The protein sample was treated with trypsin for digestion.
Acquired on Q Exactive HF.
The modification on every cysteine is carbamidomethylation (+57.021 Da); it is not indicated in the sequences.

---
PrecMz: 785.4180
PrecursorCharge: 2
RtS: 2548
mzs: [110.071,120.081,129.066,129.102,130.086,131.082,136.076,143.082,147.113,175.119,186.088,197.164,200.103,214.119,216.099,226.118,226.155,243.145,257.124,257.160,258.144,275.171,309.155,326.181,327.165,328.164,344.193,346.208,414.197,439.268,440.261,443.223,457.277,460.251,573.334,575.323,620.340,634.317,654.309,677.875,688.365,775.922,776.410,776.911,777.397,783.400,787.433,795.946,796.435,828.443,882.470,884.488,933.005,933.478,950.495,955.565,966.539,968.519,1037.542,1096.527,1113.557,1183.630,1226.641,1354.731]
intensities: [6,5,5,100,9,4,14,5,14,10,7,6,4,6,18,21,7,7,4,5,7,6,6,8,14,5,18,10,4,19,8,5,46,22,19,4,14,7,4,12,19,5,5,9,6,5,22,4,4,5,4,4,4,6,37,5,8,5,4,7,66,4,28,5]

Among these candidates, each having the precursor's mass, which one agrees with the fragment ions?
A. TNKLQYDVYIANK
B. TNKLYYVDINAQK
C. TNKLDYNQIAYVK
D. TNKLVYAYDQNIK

Answer B: TNKLYYVDINAQK. b and y ions matched to peaks: 8 for A, 18 for B, 8 for C and 8 for D.

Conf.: 99%
Labelled peaks: [(129.102, "y1-H2O"), (1113.557, "y9"), (457.277, "b4"), (950.495, "y8"), (1226.641, "y10"), (787.433, "y7"), (460.251, "y4"), (439.268, "b4-H2O"), (573.334, "y5"), (688.365, "y6"), (344.193, "b3"), (216.099, "b2"), (327.165, "b3-NH3"), (147.113, "y1"), (620.340, "b5"), (136.076, "imm Y"), (677.875, "y11++"), (346.208, "y3"), (776.911, "precursor-NH3++"), (130.086, "y1-NH3"), (326.181, "b3-H2O"), (258.144, "y2-NH3"), (186.088, "internal NA"), (243.145, "internal NK"), (1096.527, "y9-NH3"), (275.171, "y2"), (776.410, "precursor-H2O++"), (783.400, "b6"), (257.160, "y2-H2O"), (443.223, "y4-NH3"), (1354.731, "y11"), (882.470, "b7"), (414.197, "internal DINA"), (200.103, "internal AQ")]